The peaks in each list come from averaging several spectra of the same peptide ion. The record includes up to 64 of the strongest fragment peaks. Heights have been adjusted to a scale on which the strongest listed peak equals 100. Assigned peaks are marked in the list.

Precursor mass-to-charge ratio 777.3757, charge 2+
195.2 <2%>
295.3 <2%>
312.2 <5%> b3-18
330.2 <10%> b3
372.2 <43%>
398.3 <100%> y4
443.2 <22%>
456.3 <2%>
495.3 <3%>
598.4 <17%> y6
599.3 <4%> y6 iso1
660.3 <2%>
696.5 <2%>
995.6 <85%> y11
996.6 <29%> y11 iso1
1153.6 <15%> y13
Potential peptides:
  AEEASAPAAGTEAPPGK - 0.90
Modifications: none | Elemental formula: C65H104N18O26 | Matched intensity: 77% | Stretches of unproven order: A1-E3, S5-A6, P7-T11, E12-A13, P14-K17

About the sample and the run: The sample originates from Zea mays. The method of fragmentation was HCD. Low-resolution MS/MS; allow 0.5 m/z on fragment masses.